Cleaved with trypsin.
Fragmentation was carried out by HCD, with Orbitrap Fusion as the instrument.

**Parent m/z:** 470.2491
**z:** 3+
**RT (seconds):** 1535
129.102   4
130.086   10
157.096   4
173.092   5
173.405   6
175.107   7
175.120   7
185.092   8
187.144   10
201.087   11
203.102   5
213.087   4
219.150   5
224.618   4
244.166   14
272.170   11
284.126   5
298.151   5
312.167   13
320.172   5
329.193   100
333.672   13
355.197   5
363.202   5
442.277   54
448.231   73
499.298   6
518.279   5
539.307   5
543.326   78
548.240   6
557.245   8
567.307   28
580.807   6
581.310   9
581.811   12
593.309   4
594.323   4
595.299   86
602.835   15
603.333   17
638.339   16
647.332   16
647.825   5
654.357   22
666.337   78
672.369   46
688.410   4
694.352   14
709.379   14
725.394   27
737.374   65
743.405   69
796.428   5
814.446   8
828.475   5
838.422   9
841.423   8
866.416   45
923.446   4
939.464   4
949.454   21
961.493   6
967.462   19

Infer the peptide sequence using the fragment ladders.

A precursor at m/z 470.2491 with charge 3+ means a neutral mass of 1407.725 Da.

The y series is read from the C-terminus and starts from water plus a proton (19.018):
y1 175.120: +156.102 = R
y2 272.170: +97.050 = P
y3 329.193: +57.023 = G
y4 442.277: +113.084 = L/I
y5 543.326: +101.049 = T
y6 672.369: +129.043 = E
y7 743.405: +71.036 = A
y8 814.446: +71.041 = A
Remainder from the last y ion to MH+: 594.29 = residues not identified by this step

Reading from the N-terminal end, the b series starts at a proton (1.007):
b2 320.172: +319.165 = a gap that fits R + Y (order open)
b3 448.231: +128.059 = Q
b4 595.299: +147.068 = F
b5 666.337: +71.038 = A
b6 737.374: +71.037 = A
b7 866.416: +129.042 = E
b8 967.462: +101.046 = T

These singly charged ions give only part of the sequence: [gap 319.165]QFAAETLGPR. I and L are not distinguished.

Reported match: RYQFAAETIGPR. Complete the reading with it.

- RY: calculated 319.164, observed 319.165
Its calculated mass is 1407.726 Da, and the precursor gives 1407.725.

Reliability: almost certain, 99%
Fragment annotation: 173.092 internal AE-CO | 175.120 y(1) | 201.087 internal AE | 224.618 b(3)^2+ | 272.170 y(2) | 298.151 b(4)^2+ | 312.167 y(3)-NH3 | 320.172 b(2) | 329.193 y(3) | 333.672 b(5)^2+ | 363.202 y(7)-H2O^2+ | 442.277 y(4) | 448.231 b(3) | 543.326 y(5) | 567.307 a(4) | 595.299 b(4) | 638.339 a(5) | 654.357 y(6)-H2O | 666.337 b(5) | 672.369 y(6) | 709.379 a(6) | 725.394 y(7)-H2O | 737.374 b(6) | 743.405 y(7) | 796.428 y(8)-H2O | 814.446 y(8) | 838.422 a(7) | 866.416 b(7) | 939.464 a(8) | 949.454 b(8)-H2O | 967.462 b(8)